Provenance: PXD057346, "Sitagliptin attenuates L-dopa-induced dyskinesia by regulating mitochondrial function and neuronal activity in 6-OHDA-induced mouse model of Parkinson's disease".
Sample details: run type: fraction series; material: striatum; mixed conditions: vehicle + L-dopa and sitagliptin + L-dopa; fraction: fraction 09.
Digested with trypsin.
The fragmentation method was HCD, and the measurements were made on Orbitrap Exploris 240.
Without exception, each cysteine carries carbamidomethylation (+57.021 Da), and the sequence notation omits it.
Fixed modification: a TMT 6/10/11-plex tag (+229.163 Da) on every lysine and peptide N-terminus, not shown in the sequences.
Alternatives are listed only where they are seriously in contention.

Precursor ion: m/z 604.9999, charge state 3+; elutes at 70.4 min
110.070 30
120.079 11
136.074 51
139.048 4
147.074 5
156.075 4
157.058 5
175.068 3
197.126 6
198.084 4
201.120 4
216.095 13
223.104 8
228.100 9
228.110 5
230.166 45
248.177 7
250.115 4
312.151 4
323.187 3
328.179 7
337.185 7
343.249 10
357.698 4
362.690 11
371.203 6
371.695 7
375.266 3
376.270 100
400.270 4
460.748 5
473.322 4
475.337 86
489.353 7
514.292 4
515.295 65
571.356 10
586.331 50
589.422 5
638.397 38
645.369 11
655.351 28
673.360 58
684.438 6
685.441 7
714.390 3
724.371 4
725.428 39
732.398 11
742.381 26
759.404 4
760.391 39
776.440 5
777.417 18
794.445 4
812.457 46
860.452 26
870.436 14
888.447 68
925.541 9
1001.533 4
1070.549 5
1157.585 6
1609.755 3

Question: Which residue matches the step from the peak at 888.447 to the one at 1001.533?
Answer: With a residue mass of 113.084, leucine or isoleucine (L/I) matches the gap of 113.086.

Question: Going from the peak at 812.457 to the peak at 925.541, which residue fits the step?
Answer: Measured gap 113.084 versus residue mass 113.084: a match to leucine or isoleucine (L/I).

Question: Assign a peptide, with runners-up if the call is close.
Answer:
1) LGDASSQLSSYVK, 99%

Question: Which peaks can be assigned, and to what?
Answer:
136.07: imm Y
147.07: int. SS-28
157.06: int. SS-18
175.07: int. SS
198.08: int. SQ-18
201.12: int. LS
216.10: int. SQ
230.17: whole tag
343.25: b1
376.27: y1
400.27: b2
475.34: y2
515.30: b3
586.33: b4
638.40: y3
645.37: a5
655.35: b5-18
673.36: b5
725.43: y4
732.40: a6
742.38: b6-18
760.39: b6
794.45: y5-18
812.46: y5
860.45: a7
870.44: b7-18
888.45: b7
925.54: y6
1001.53: b8
1070.55: b9-18
1157.59: b10-18

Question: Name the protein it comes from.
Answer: LETM1 domain-containing protein LETM2, mitochondrial (Letm2, Q7TNU7), residues 246 to 258.